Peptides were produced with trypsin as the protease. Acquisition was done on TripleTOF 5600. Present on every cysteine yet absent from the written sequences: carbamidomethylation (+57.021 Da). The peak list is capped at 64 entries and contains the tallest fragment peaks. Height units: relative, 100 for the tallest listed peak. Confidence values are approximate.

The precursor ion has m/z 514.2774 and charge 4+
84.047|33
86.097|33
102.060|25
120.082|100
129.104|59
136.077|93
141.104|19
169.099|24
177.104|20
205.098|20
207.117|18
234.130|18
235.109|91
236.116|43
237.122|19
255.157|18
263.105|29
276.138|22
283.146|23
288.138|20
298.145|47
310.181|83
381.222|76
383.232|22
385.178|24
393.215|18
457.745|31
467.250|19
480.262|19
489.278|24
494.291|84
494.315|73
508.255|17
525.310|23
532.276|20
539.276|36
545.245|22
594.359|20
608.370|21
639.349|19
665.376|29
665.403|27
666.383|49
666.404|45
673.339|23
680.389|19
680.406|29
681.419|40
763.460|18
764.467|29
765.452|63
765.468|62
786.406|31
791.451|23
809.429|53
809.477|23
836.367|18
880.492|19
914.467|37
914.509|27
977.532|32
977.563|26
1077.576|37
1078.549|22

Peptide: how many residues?
It has 18 residues.

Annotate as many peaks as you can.
310.181,y2
381.222,y3
494.291,y4
680.406,y6
809.429,y7
880.492,y8
977.532,y9
489.278,y9²⁺
525.310,b5
639.349,b6
786.406,b7
914.467,b8
457.745,b8²⁺
539.276,b9²⁺
129.104,y1-H2O
791.451,y7-H2O
480.262,y9-H2O²⁺
385.178,int. PAES
86.097,imm L/I
120.082,imm F
136.077,imm Y

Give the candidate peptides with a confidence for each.
1. LKDPANFQYPAESVLAYK	99%

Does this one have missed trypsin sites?
Yes, 1; the enzyme did not cut after K2.